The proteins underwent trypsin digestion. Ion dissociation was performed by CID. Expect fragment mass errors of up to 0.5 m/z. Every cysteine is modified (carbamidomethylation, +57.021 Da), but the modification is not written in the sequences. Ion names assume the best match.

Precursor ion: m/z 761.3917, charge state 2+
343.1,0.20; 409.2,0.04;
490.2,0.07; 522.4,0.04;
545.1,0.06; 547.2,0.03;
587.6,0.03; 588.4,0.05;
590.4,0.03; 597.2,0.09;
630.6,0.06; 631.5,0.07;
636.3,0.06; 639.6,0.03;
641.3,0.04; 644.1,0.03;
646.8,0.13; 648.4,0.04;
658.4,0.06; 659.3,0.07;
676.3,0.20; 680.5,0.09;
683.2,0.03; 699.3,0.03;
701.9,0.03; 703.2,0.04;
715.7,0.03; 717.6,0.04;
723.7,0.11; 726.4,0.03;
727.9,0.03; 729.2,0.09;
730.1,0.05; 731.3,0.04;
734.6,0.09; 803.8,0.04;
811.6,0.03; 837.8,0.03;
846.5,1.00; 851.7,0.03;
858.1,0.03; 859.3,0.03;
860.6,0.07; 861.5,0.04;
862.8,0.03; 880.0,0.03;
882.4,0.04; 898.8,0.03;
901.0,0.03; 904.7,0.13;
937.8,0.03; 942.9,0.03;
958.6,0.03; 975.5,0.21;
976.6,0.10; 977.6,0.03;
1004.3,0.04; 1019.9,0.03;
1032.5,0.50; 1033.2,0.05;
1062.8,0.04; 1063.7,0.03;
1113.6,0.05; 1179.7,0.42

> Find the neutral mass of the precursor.
Neutral mass = 2 × (m/z − 1.00728) = 1520.769 Da.

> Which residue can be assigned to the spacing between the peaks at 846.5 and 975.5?
The residue matching the gap of 129.0 is glutamate (E), residue mass 129.0.

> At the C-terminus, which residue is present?
Residue: arginine (R).

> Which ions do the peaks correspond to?
* 846.5 = y7+
* 1032.5 = y9+
* 1179.7 = y10+
* 975.5 = y8+
* 343.1 = b3+
* 676.3 = b6+
* 646.8 = y11++
* 976.6 = y8+ iso1
* 659.3 = b6-NH3+
* 490.2 = b4+
* 636.3 = y5+
* 1113.6 = b10+
* 409.2 = y3+
* 522.4 = y4+
* 958.6 = y8-NH3+
* 547.2 = b5+

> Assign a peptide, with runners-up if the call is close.
1. NDIFGEPLNLYAR (99%)

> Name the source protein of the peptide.
Voltage-gated inwardly rectifying potassium channel KCNH2 (Kcnh2, O35219, Mus musculus), residues 804 to 816 (other genes whose proteins hold it: 1).